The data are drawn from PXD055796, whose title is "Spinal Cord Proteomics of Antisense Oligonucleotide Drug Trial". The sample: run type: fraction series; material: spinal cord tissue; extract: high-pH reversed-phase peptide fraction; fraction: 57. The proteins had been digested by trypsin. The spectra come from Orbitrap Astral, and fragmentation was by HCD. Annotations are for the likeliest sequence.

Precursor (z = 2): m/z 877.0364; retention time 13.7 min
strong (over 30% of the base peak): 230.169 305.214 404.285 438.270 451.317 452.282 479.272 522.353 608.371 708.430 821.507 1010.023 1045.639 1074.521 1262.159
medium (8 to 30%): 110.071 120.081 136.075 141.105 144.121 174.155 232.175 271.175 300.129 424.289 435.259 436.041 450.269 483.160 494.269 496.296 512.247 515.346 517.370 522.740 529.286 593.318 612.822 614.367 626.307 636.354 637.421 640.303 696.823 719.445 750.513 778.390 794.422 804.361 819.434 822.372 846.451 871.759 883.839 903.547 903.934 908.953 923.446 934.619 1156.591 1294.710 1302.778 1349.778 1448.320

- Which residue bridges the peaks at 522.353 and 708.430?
  The spacing of 186.077 matches tryptophan (W), whose residue mass is 186.079.

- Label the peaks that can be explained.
  120.081 (Imm-F), 305.214 (tag ion), 404.285 (b1+), 438.270 (int(PNLL)), 451.317 (y1+), 522.353 (y2+), 608.371 (b3+), 708.430 (y3+), 821.507 (y4+), 934.619 (y5+), 1045.639 (b7+), 1302.778 (b9+), 1349.778 (y9+)

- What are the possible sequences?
  #1 [+304.2071]-VFGPNLLWAK[+304.2071]: 0.99

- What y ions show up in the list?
  y1, y2, y3, y4, y5 and y9.